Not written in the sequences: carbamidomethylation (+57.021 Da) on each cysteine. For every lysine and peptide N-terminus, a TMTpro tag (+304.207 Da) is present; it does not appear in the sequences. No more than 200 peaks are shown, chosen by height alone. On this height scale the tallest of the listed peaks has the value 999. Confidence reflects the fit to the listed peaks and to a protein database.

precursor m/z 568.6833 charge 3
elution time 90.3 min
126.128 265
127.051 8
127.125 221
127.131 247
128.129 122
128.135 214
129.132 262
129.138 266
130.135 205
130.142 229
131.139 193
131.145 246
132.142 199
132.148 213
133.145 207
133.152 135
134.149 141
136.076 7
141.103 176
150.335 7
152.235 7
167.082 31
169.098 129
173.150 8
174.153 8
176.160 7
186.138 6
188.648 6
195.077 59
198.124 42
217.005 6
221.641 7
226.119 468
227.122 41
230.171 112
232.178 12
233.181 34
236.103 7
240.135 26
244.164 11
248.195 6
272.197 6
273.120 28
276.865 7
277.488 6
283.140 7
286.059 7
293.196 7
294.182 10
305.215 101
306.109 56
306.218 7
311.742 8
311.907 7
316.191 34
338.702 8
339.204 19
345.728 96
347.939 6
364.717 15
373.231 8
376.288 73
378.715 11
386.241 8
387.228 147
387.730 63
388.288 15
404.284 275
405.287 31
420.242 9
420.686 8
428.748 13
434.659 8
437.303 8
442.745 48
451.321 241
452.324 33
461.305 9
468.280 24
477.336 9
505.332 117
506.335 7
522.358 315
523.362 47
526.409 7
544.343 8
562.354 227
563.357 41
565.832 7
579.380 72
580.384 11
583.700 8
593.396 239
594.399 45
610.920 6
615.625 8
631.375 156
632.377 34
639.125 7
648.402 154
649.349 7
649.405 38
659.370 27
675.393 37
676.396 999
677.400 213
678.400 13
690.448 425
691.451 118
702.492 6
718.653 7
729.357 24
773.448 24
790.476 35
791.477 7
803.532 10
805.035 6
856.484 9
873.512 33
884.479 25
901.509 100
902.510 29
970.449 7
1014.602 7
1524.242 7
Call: VTGNPQLPAAK (0.99)
Modifications: only the fixed ones | Theoretical neutral mass: 1703.0227 Da | Mass error: +3.1 ppm | Explained intensity: 86% | Cleavages seen: 10 of 10 | Observed mass: 1703.028 Da | Order not fixed by the main ion series: none
Marked peaks: reporter = 126.128 | reporter = 127.125 | reporter = 127.131 | reporter = 128.129 | reporter = 128.135 | reporter = 129.132 | reporter = 129.138 | reporter = 130.135 | reporter = 130.142 | reporter = 131.139 | reporter = 131.145 | reporter = 132.142 | reporter = 132.148 | reporter = 133.145 | reporter = 133.152 | reporter = 134.149 | int. PA-CO = 141.103 | int. PA = 169.098 | int. PQ-CO = 198.124 | int. PQ = 226.119 | int. PQ isotope = 227.122 | int. PAA = 240.135 | int. TGN = 273.120 | tag ion = 305.215 | tag ion isotope = 306.218 | int. PQL = 339.204 | y4^2 = 345.728 | a1 = 376.288 | b1 = 404.284 | b1 isotope = 405.287 | y1 = 451.321 | y1 isotope = 452.324 | a2 = 477.336 | b2 = 505.332 | b2 isotope = 506.335 | y2 = 522.358 | y2 isotope = 523.362 | b3-H2O = 544.343 | b3 = 562.354 | b3 isotope = 563.357 | y3 = 593.396 | y3 isotope = 594.399 | a4 = 648.402 | a4 isotope = 649.405 | b4-NH3 = 659.370 | b4 = 676.396 | b4 isotope = 677.400 | b4 2nd isotope = 678.400 | y4 = 690.448 | y4 isotope = 691.451 | b5 = 773.448 | y5 = 803.532 | a6 = 873.512 | b6-NH3 = 884.479 | b6 = 901.509 | b6 isotope = 902.510

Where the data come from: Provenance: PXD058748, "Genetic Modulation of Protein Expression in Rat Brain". Origin (species): Rattus norvegicus. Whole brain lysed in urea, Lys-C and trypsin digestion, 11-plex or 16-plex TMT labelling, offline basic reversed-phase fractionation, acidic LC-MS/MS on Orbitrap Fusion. Sample conditions: material: whole brain. The sample was digested using trypsin. Measured on Orbitrap Fusion (HCD).